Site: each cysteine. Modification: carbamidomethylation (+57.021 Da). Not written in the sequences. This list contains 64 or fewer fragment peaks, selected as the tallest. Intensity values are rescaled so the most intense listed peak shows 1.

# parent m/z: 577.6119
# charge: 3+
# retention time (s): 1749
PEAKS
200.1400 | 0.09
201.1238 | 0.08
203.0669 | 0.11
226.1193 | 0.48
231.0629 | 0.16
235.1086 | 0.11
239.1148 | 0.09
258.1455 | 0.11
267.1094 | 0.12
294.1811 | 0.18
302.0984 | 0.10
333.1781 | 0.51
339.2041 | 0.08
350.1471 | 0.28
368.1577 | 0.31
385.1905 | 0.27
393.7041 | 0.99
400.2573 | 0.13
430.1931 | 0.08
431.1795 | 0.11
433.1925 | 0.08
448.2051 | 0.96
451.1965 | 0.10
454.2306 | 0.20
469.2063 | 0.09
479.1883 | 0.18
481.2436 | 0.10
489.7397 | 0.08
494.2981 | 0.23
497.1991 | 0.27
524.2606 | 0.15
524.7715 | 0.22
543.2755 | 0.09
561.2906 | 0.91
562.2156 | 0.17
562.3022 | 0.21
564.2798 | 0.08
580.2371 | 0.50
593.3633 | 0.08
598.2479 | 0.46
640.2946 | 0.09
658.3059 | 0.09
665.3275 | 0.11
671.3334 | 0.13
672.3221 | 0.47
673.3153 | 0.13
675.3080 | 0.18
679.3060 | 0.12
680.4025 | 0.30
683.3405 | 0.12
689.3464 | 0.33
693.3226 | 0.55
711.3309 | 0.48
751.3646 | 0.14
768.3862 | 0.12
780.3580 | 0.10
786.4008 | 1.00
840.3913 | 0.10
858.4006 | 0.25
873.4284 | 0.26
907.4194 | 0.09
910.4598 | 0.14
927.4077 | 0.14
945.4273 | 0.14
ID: ETHETLFSPQLN(deam)GEK (secure)
Elemental formula: C75H115N19O28
Monoisotopic mass: 1729.8159 Da
Error: -1.2 ppm
Protein: Spermine oxidase-like isoform X1 (LOC113512265, A0ABM3MA58)
Residues: 292-306
Protein's organism: Galleria mellonella
Precursor neutral mass: 1729.814 Da
Peak labels:
333.1781: y_3
448.2051: y_4
561.2906: y_5
689.3464: y_6
786.4008: y_7
393.7041: y_7^2
873.4284: y_8
368.1577: b_3
497.1991: b_4
598.2479: b_5
711.3309: b_6
858.4006: b_7
945.4273: b_8
258.1455: y_2-H2O
430.1931: y_4-H2O
431.1795: y_4-NH3
543.2755: y_5-H2O
671.3334: y_6-H2O
672.3221: y_6-NH3
768.3862: y_7-H2O
385.1905: y_7-NH3^2
350.1471: b_3-H2O
479.1883: b_4-H2O
580.2371: b_5-H2O
693.3226: b_6-H2O
840.3913: b_7-H2O
469.2063: a_4
683.3405: a_6
226.1193: internal PQ
235.1086: internal FS
239.1148: internal TH
267.1094: internal HE
302.0984: internal N(deam)GE
339.2041: internal PQL
454.2306: internal PQLN(deam)
481.2436: internal HETL
640.2946: internal PQLN(deam)GE

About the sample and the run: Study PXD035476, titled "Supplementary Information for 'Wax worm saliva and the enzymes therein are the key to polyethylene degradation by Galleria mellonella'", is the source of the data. This sample is of Galleria mellonella origin. Conditions of this sample: material: saliva; time: larva; medium: beeswax. Cleavage enzyme: trypsin. Instrument of acquisition: Q Exactive HF.